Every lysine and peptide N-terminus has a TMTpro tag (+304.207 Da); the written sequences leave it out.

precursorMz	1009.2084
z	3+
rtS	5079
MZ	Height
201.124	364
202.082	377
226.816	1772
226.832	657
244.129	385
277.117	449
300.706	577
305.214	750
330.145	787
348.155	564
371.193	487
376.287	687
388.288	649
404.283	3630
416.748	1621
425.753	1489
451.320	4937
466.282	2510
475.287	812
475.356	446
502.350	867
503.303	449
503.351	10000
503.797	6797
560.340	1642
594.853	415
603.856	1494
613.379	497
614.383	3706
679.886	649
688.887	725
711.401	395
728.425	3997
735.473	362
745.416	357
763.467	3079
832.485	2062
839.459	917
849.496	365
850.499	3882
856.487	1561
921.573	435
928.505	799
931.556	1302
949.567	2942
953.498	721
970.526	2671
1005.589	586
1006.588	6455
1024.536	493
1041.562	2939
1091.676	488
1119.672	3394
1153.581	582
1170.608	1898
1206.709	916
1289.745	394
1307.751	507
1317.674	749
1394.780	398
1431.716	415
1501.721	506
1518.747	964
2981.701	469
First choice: VVPYSVGISTSLSNFEANQNYK (very strong, 99%)
Mods: only the fixed ones
Bonds covered: 20 of 21
Protein match: Isoleucine--tRNA ligase (ileS, Q6MKX0)
Location: 186-207
Organism: Bdellovibrio bacteriovorus
Observed mass: 3024.603 Da
Explained peaks: 451.320 y1; 614.383 y2; 728.425 y3; 856.487 y4; 970.526 y5; 1041.562 y6; 1170.608 y7; 1317.674 y8; 1431.716 y9; 1518.747 y10; 404.283 b1; 503.351 b2; 763.467 b4; 850.499 b5; 949.567 b6; 1006.588 b7; 1119.672 b8; 1206.709 b9; 1307.751 b10; 1394.780 b11; 711.401 y3-NH3; 839.459 y4-NH3; 953.498 y5-NH3; 1024.536 y6-NH3; 1153.581 y7-NH3; 1501.721 y10-NH3; 832.485 b5-H2O; 931.556 b6-H2O; 1289.745 b10-H2O; 376.287 a1; 475.356 a2; 735.473 a4; 921.573 a6; 1091.676 a8; 201.124 int IS; 202.082 int SN; 244.129 int SVG; 277.117 int FE; 330.145 int PYS-H2O; 348.155 int PYS; 305.214 whole tag

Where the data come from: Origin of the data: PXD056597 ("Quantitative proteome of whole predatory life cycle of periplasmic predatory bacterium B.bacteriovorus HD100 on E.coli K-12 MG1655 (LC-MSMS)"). The sample was prepared from Bdellovibrio bacteriovorus HD100. Conditions of this sample: strain: HD100 and K-12 MG1655; material: cell pellet; genotype: wild type; medium: Ca/HEPES buffer. Protease for the digest: trypsin. The measurements were made on Orbitrap Fusion Lumos.